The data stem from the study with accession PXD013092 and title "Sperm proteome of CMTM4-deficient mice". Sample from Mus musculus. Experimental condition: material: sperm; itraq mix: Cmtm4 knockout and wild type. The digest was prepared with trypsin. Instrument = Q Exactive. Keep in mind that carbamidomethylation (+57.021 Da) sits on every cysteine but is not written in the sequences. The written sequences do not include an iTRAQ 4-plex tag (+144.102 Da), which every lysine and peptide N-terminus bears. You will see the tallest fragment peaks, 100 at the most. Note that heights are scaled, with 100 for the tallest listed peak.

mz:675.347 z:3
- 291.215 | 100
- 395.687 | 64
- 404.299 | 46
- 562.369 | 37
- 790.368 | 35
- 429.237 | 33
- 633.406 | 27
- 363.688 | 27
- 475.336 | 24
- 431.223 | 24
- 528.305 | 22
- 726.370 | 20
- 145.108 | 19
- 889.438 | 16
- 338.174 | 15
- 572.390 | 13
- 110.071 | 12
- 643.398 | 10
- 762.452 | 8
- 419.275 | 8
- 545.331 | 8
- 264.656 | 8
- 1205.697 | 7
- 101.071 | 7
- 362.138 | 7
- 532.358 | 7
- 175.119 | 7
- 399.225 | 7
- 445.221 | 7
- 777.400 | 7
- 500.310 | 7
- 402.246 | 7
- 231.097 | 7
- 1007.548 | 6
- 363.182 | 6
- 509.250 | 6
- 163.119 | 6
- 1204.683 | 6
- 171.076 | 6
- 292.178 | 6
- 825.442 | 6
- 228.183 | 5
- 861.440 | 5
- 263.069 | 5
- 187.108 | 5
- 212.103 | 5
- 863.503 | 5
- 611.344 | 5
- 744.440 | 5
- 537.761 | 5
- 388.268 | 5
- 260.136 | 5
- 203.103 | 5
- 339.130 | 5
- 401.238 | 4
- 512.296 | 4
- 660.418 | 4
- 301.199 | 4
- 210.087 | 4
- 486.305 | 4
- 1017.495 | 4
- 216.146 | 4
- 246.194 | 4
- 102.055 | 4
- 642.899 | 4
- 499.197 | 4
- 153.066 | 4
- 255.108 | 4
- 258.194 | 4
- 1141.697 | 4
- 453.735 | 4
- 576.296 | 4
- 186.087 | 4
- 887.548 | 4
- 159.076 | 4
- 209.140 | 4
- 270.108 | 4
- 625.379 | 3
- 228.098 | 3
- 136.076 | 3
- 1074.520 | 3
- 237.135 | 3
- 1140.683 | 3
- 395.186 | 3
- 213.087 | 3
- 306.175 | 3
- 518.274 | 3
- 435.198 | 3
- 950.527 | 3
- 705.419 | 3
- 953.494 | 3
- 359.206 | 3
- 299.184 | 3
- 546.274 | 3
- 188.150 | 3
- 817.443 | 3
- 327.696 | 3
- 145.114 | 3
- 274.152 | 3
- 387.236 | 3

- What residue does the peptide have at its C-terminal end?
  That is lysine (K).

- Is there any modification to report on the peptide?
  Reportable modification: yes; oxidation on M4.

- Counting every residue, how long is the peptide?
  Length: 16 residues.

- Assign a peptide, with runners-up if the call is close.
  1. FHVM[+15.9949]DVQGSTEASAIK [high, 99%]

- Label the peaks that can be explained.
  291.215 → y1
395.687 → b5^2+
404.299 → y2
562.369 → y4
790.368 → b5
429.237 → b2
633.406 → y5
475.336 → y3
528.305 → b3
726.370 → b5-64
145.108 → cleaved tag
889.438 → b6
338.174 → b4^2+
110.071 → imm. H
762.452 → y6
264.656 → b3^2+
101.071 → imm. Q
362.138 → internal-VM[+15.9949]D
445.221 → b6^2+
500.310 → a3
231.097 → internal-TE
1007.548 → y9
509.250 → b7^2+
292.178 → b1
825.442 → b6-64
861.440 → a6
263.069 → internal-M[+15.9949]D
863.503 → y7
611.344 → b4-64
744.440 → y6-18
537.761 → b8^2+
203.103 → internal-TE-28
401.238 → a2
1017.495 → b7
102.055 → imm. E
499.197 → internal-HVM[+15.9949]D
186.087 → internal-QG
159.076 → internal-AS
209.140 → internal-HV-28
1074.520 → b8
237.135 → internal-HV
213.087 → internal-TE-18
950.527 → y8
953.494 → b7-64

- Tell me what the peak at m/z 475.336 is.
  mz=475.336; ion=y3; description=the last 3 residues (AIK), charge 1+